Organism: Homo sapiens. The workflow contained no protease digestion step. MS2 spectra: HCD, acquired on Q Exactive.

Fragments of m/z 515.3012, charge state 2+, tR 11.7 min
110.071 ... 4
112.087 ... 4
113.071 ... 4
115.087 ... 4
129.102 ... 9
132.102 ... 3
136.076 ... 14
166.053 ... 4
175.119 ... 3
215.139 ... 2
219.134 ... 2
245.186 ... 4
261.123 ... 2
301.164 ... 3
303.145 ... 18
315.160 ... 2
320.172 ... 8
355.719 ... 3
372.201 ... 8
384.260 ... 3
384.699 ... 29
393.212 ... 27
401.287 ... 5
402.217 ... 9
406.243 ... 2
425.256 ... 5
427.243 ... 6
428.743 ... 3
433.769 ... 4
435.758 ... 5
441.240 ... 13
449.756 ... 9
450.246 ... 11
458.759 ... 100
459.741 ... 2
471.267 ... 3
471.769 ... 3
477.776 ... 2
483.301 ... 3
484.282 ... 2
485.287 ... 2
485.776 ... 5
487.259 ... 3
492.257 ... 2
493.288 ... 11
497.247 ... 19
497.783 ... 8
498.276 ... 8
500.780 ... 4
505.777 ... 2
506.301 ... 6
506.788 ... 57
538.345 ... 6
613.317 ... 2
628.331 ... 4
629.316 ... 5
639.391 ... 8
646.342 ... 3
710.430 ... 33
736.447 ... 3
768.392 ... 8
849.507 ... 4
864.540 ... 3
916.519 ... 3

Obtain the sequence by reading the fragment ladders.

Precursor (2+) at m/z 515.3012: neutral mass 1028.588 Da.

We read the y series from the C-terminus, starting from water plus a proton (19.018):
y1 132.102: +113.084 = L/I
y2 245.186: +113.084 = L/I
y3 401.287: +156.101 = R
y4 538.345: +137.058 = H
y5 639.391: +101.046 = T
y6 710.430: +71.039 = A
MH+ exceeds the last y ion by 319.17, corresponding to a gap, perhaps R + Y

With a proton (1.007) as the starting point, the b ladder from the N-terminus reads:
b2 320.172: +319.165 = a gap, perhaps R + Y
b4 492.257: +172.085 = a gap, perhaps A + T
b5 629.316: +137.059 = H
MH+ minus water minus the last b ion: 382.27 = residues left unassigned

Putting the steps together: {319.165}ATHRLL. This is not a full sequence. Mass does not tell L from I, so L stands for either.

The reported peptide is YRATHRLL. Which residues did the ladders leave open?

YR weighs 319.164, for the gap of 319.165.
The peptide's calculated mass is 1028.588 Da.

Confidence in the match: high, 99%
Assigned peaks: prec-NH3²⁺ = 506.79, y6 = 710.43, b6-NH3²⁺ = 384.70, b6²⁺ = 393.21, b2-NH3 = 303.15, immonium Y = 136.08, b7-NH3²⁺ = 441.24, b7²⁺ = 449.76, b2 = 320.17, y5 = 639.39, b6-NH3 = 768.39, prec-H2O²⁺ = 506.30, y4 = 538.35, y7-NH3²⁺ = 425.26, b5 = 629.32, y3 = 401.29, y7²⁺ = 433.77, immonium R-NH3 = 112.09, immonium H = 110.07, y7-NH3 = 849.51, y2 = 245.19, y6²⁺ = 355.72, y3-NH3 = 384.26, y1 = 132.10, b4 = 492.26, b5²⁺ = 315.16